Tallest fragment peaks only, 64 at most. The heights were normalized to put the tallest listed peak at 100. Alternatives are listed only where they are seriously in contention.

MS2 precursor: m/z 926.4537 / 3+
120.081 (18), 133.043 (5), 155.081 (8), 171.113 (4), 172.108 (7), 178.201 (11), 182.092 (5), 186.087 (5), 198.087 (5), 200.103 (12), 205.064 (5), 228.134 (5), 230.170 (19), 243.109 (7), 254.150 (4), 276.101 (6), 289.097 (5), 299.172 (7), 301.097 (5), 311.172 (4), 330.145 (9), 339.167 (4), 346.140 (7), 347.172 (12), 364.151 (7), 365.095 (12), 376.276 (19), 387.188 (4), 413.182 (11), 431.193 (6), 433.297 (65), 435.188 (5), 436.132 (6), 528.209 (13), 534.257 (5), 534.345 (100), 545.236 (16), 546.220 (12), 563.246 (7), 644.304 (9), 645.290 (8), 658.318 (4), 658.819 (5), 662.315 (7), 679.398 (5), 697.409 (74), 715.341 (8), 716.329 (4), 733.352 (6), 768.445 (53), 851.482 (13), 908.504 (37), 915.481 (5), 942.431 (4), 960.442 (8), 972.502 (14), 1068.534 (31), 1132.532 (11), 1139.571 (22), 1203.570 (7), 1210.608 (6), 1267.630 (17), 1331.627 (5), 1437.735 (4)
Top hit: QAFTDVATGSLGQGLGAAC[Carbamidomethyl]GM[Oxidation]AYTGK[TMT6plex] 99%
Mods: carbamidomethylation on C19, oxidation on M21 and a TMT 6/10/11-plex tag on K26 | Molecular formula: C115[13C]4H190N31[15N]O40S2 | Theoretical neutral mass: 2776.3363 Da | Mass error: +1.1 ppm | Bond coverage: 15 of 25 | Source protein: Transketolase (Tkt, P40142) | Position in protein: 115-140 | Organism: Mus musculus | Neutral mass: 2776.339 Da | Residues whose order the peaks leave open: Q1-A2, T4-D5, T8-L15, G16-A17
Assignments:
y1 +K[TMT6plex]: 376.276
y2 +G: 433.297
y3 +T: 534.345
y4 +Y: 697.409
y5 +A: 768.445
y6 +M[Oxidation]: 915.481
y7 +G: 972.502
y8 +C[Carbamidomethyl]: 1132.532
y9 +A: 1203.570
y11 +GA: 1331.627
b2 +QA: 200.103
b3 +F: 347.172
b5 +TD: 563.246
b6 +V: 662.315
b7 +A: 733.352
y4-18: 679.398
y6-64: 851.482
y7-64: 908.504
y8-64: 1068.534
y9-64: 1139.571
y10-64: 1210.608
y11-64: 1267.630
y13-64: 1437.735
b2-18: 182.092
b3-17: 330.145
b4-17: 431.193
b5-18: 545.236
b5-17: 546.220
b6-18: 644.304
b6-17: 645.290
b7-18: 715.341
b7-17: 716.329
b10-18: 960.442
a2: 172.108
internal-VA: 171.113
internal-GQ: 186.087
internal-GM[Oxidation]: 205.064
internal-GLG: 228.134
internal-GQG: 243.109
internal-GM[Oxidation]A: 276.101
internal-AC[Carbamidomethyl]G: 289.097
internal-LGQ: 299.172
internal-FTD-18: 346.140
internal-FTD: 364.151
internal-C[Carbamidomethyl]GM[Oxidation]: 365.095
internal-TDVA: 387.188
internal-AFTD: 435.188
internal-AC[Carbamidomethyl]GM[Oxidation]: 436.132
immonium F: 120.081
immonium C(cam): 133.043
cleaved tag: 230.170

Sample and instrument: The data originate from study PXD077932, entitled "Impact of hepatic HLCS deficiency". Organism: Mus musculus. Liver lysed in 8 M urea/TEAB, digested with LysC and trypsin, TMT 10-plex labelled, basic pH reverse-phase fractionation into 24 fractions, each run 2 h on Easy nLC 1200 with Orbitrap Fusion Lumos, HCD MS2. Sample conditions: run type: fraction series; material: liver; genotype: Hlcs floxed; time: 24 h fasted; tmt mix: eGFP-injected control and iCre-injected Hlcs liver knockout; fraction: 13. The protease used was trypsin. MS instrument: Orbitrap Fusion Lumos | fragmentation: HCD.